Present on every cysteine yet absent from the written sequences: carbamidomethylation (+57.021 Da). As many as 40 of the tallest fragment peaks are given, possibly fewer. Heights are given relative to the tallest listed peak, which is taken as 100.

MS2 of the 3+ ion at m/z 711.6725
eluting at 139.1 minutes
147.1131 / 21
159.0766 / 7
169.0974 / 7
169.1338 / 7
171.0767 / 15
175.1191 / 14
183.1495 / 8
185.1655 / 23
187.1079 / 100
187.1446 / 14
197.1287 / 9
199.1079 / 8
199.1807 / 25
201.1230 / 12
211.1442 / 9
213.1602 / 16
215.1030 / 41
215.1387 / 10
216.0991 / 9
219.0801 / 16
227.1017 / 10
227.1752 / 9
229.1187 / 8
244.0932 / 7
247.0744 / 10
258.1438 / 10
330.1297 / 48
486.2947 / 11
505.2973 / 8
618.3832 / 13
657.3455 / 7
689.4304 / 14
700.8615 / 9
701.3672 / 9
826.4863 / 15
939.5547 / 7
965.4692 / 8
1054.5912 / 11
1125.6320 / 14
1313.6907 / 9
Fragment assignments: 147.1131 [y1], 187.1079 [a2], 187.1446 [LT-CO internal], 197.1287 [LT-H2O internal], 201.1230 [DL-CO internal], 215.1030 [b2], 215.1387 [LT internal], 216.0991 [NT internal], 219.0801 [DM-CO internal], 229.1187 [DL internal], 247.0744 [DM internal], 258.1438 [SGL internal], 330.1297 [b3], 505.2973 [y5], 618.3832 [y6], 657.3455 [y13++], 689.4304 [y7], 700.8615 [y14++], 701.3672 [y14++ iso1], 826.4863 [y8], 939.5547 [y9], 1054.5912 [y10], 1125.6320 [y11], 1313.6907 [y13]
Match: DVDMGNTSGMADLHALTSGLK
ID confidence: 99%
Modifications: none
Molecular formula: C87H145N25O33S2
Calculated monoisotopic mass: 2131.9878 Da
Cleavages seen: 12 of 20
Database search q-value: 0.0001
Order not fixed by the main ion series: D1-V2, M4-T7, G9-M10, T17-L20

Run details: Organisms in this study: Caenorhabditis elegans and Homo sapiens. Cleaved with trypsin. Tandem mass spectra were obtained on Q Exactive HF by means of HCD fragmentation.